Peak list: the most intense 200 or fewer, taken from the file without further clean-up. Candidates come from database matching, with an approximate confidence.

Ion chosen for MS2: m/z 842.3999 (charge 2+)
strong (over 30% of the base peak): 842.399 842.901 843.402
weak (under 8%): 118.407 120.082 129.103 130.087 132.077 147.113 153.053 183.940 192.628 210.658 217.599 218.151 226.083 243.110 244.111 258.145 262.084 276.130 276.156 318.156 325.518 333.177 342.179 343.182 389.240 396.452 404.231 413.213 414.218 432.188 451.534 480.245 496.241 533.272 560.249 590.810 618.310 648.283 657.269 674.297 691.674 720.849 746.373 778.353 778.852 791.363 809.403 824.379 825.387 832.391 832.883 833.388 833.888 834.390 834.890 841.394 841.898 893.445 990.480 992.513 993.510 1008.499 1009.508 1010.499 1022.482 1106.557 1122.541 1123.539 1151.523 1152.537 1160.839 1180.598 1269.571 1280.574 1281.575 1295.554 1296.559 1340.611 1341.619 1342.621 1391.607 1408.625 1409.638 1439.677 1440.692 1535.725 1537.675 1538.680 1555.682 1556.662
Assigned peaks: imm(F) 120.082, y1-H2O 129.103, y1-NH3 130.087, y1 147.113, y2-H2O 258.145, y2 276.156, y3 389.240, b3 404.231, b4 533.272, y5 618.310, b10²⁺ 648.283, y6 746.373, y12²⁺ 778.353, y12²⁺ iso1 778.852, b6 791.363, precursor-NH3²⁺ 833.888, precursor-NH3²⁺ iso1 834.390, precursor-NH3²⁺ iso2 834.890, precursor²⁺ 842.399, precursor²⁺ iso1 842.901, precursor²⁺ iso2 843.402, y7 893.445, y8 1022.482, y9 1151.523, y10 1280.574, y10 iso1 1281.575, b10 1295.554, b10 iso1 1296.559, b11-NH3 1391.607, b11 1408.625, b11 iso1 1409.638, b12 1537.675, y12-NH3 1538.680, y12 1555.682
Candidate: KFQEEEFQNDIEK
Confidence: secure
Also possible: none close
Theoretical neutral mass: 1682.7788 Da; Mass error: +3.8 ppm; Matched intensity: 84%; Backbone bonds with an ion: 10 of 12; From protein: U6 snRNA (guanine-N(2))-methyltransferase THUMPD2 (THUMPD2, Q9BTF0); Location: 183-195; Order taken from the database: F2-Q3, N9-D10

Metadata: Origin (species): Homo sapiens. The spectra were recorded with HCD fragmentation.